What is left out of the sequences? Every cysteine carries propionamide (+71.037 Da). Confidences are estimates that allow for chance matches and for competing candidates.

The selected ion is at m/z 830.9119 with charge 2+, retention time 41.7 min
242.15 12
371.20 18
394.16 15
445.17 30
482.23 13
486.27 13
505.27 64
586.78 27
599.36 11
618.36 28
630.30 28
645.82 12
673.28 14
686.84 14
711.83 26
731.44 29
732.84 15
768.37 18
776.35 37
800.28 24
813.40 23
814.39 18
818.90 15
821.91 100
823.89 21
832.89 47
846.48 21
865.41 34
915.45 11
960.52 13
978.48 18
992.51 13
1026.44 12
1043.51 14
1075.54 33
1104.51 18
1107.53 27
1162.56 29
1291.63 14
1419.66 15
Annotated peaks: y(4) 505.27 | y(5) 618.36 | y(6) 731.44 | y(7) 846.48 | y(8) 960.52 | y(9) 1075.54 | y(10) 1162.56 | y(11)++ 645.82 | y(12) 1419.66 | b(2) 242.15 | b(3) 371.20 | b(4)-NH3 482.23 | b(9)-NH3 1026.44 | parent-H2O++ 821.91 | internal-QSDN 445.17
Interpretation: QLEQSDNDLLTQTR
Probability: 99%
PTMs: none
Precursor error: +1.7 ppm
Backbone bonds with an ion: 9 of 13
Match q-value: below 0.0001
Observed mass: 1659.809 Da
Stretches of unproven order: Q1-L2, T11-R14

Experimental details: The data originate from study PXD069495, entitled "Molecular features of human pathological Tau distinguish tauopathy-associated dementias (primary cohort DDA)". Source organism: Homo sapiens. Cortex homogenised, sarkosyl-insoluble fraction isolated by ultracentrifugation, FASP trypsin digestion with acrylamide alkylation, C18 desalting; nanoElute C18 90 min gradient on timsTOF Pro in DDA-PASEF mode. Sample details: material: cerebral cortex; clinical group: chronic traumatic encephalopathy; extract: sarkosyl-insoluble fraction. Enzyme used for proteolysis: trypsin. The data come from timsTOF Pro.